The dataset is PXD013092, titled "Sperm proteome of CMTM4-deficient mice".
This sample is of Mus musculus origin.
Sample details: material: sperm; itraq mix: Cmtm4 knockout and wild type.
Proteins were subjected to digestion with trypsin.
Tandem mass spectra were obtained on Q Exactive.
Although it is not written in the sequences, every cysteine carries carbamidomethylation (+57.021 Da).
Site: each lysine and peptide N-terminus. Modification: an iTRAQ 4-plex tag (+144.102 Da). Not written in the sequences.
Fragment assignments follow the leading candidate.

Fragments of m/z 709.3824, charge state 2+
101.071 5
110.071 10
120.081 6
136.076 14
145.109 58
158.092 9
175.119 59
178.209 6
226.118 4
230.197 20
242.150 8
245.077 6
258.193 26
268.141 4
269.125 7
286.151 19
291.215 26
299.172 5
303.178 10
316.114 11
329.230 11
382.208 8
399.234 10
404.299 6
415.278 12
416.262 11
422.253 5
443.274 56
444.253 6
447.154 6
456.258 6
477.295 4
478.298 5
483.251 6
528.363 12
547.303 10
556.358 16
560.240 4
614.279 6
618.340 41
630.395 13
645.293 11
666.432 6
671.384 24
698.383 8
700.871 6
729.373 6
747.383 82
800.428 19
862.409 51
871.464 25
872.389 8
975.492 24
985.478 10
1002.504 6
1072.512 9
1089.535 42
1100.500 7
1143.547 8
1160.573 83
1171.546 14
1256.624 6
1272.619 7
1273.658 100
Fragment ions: 101.071 -> Q immonium, 145.109 -> cleaved tag, 158.092 -> y1-NH3+, 175.119 -> y1+, 230.197 -> a1+, 242.150 -> int. LQ, 245.077 -> int. DE, 258.193 -> b1+, 286.151 -> y2-NH3+, 299.172 -> int. ANI, 303.178 -> y2+, 316.114 -> int. DEA, 329.230 -> b2+, 399.234 -> y3-NH3+, 415.278 -> a3+, 416.262 -> y3+, 443.274 -> b3+, 447.154 -> int. DEAM, 528.363 -> a4+, 547.303 -> y4+, 556.358 -> b4+, 618.340 -> y5+, 671.384 -> b5+, 700.871 -> p-NH3++, 729.373 -> y6-H2O+, 747.383 -> y6+, 800.428 -> b6+, 862.409 -> y7+, 871.464 -> b7+, 975.492 -> y8+, 985.478 -> b8-NH3+, 1002.504 -> b8+, 1072.512 -> y9-NH3+, 1089.535 -> y9+, 1143.547 -> y10-NH3+, 1160.573 -> y10+
Likeliest peptide: LANIDEAMLQR
Certainty: very strong
Other candidates: none in contention
Modified residues: only the fixed ones
Theoretical neutral mass: 1416.7517 Da
Backbone bonds with an ion: 10 of 10
Observed mass: 1416.750 Da